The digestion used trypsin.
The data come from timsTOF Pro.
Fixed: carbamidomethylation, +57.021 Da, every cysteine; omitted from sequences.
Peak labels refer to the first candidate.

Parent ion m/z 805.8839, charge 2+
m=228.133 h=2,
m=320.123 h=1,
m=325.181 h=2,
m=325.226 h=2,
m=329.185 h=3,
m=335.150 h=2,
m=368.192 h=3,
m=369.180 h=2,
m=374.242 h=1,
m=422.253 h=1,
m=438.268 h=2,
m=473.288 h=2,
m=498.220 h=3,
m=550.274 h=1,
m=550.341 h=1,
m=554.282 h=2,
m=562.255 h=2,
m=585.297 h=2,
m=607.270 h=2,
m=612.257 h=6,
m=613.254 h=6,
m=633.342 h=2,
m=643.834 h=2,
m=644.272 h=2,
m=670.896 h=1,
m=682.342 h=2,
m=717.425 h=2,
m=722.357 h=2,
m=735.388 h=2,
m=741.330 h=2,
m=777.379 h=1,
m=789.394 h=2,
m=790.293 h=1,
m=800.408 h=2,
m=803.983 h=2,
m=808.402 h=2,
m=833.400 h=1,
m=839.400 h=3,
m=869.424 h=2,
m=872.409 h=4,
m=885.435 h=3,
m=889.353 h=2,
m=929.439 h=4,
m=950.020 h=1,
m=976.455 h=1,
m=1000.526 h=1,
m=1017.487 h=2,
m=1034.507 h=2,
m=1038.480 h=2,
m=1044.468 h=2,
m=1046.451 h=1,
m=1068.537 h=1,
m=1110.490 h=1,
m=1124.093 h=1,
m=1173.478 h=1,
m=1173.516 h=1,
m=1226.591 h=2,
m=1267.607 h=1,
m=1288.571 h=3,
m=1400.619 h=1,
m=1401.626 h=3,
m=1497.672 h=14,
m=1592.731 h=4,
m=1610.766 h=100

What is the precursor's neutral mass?
The value is 1609.753 Da, the product of (m/z − 1.00728) and 2.

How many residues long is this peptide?
Residues: 13.

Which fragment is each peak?
335.150 (y2), 498.220 (y3), 612.257 (y4), 872.409 (y6), 929.439 (y7), 1044.468 (y8), 1173.516 (y9), 644.272 (y10++), 1400.619 (y11), 1497.672 (y12), 438.268 (b4), 682.342 (b6), 1610.766 (prec)

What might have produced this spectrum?
LPLNEN(+0.98)GFINYCR
Chance of being right: 0.99

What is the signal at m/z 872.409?
Peak at m/z 872.409, assigned y6: the last 6 residues (FINYCR), charge 1+.